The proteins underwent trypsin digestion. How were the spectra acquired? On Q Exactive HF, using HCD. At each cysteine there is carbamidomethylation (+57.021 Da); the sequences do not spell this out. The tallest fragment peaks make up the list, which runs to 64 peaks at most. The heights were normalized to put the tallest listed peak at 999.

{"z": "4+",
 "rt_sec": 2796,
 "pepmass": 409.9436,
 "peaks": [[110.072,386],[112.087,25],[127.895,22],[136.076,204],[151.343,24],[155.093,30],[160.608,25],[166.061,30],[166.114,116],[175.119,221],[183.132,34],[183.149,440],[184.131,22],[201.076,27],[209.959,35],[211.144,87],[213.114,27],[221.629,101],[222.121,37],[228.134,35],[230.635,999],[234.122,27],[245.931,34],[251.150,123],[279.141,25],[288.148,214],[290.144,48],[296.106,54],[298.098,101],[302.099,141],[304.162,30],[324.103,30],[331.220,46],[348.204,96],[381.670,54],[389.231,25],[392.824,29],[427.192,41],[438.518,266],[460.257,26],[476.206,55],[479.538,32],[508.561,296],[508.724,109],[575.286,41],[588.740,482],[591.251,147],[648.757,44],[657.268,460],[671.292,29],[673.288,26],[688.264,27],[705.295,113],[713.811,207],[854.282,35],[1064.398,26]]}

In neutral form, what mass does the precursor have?
Multiplying (m/z − 1.00728) by 4 gives a neutral mass of 1635.745 Da.

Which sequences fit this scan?
LPLHCYYDDERR (almost certain)

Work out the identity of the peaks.
110.072 imm H, 112.087 imm R-NH3, 136.076 imm Y, 166.114 y2++, 175.119 y1, 183.149 a2, 211.144 b2, 221.629 y3-H2O++, 222.121 y3-NH3++, 230.635 y3++, 251.150 LH internal, 279.141 y4-H2O++, 288.148 y4++, 296.106 CY-CO internal, 298.098 HC internal, 324.103 CY internal, 331.220 y2, 348.204 PLH internal, 381.670 y11++++, 392.824 y8+++, 427.192 y6++, 438.518 y9+++, 460.257 y3, 476.206 y10+++, 508.561 y11+++, 508.724 y7++, 575.286 y4, 588.740 y8++, 648.757 y9-NH3++, 657.268 y9++, 671.292 PLHCY internal, 673.288 y5-NH3, 705.295 y10-NH3++, 713.811 y10++